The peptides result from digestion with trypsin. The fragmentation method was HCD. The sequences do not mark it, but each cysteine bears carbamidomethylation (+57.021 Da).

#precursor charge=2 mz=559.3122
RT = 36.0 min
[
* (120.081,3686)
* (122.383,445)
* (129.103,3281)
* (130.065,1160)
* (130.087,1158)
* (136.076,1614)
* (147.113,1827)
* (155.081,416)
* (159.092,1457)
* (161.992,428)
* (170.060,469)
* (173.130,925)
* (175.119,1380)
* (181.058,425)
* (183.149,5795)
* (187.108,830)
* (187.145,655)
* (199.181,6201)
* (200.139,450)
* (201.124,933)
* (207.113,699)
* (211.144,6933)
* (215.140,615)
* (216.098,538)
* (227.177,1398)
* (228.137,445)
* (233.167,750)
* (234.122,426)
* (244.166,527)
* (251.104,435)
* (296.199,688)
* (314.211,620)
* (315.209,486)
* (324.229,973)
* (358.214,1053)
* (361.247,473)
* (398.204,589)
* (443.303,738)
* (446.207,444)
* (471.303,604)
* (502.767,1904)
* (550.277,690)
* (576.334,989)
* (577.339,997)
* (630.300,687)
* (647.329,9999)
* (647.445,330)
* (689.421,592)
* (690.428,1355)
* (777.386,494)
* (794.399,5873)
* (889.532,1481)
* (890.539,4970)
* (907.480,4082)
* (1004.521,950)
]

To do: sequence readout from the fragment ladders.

The 2+ precursor ion, m/z 559.3122, has neutral mass 1116.610 Da.

y series, C-terminal residue first, counted from water plus a proton (19.018):
y1 175.119: +156.101 = R
y? 550.277: +375.158 = unidentified residues
y? 647.329: +97.052 = P
y? 794.399: +147.070 = F
y? 907.480: +113.081 = L/I
y? 1004.521: +97.041 = P
How far from the last y ion to MH+? 113.10 = L/I

b series, N-terminal residue first, counted from a proton (1.007):
b2 211.144: +210.137 = a gap that could be L/I + P
b3 324.229: +113.085 = L/I
b4 471.303: +147.074 = F

These steps get as far as LPLFP[375.158 Da]R, leaving the gaps open. Each L may be isoleucine.

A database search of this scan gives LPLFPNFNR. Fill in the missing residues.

NFN weighs 375.154, for the gap of 375.158.
Its calculated mass is 1116.608 Da, and the precursor gives 1116.610.

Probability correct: 0.99
Interpreted peaks: [(175.12, "y1 +R"), (550.28, "y4 +NFN"), (647.33, "y5 +P"), (794.40, "y6 +F"), (907.48, "y7 +L"), (1004.52, "y8 +P"), (502.77, "y8++"), (211.14, "b2 +LP"), (324.23, "b3 +L"), (471.30, "b4 +F"), (630.30, "y5-NH3"), (183.15, "a2"), (443.30, "a4"), (358.21, "internal-PLF"), (120.08, "imm F")]
Probable second peptide in the scan: IISIISQLTK, 2+, precursor 558.36. Ions: y1 147.11, b2 227.18, b3 314.21, y3 361.25, y5 576.33, y6 689.42, y8 889.53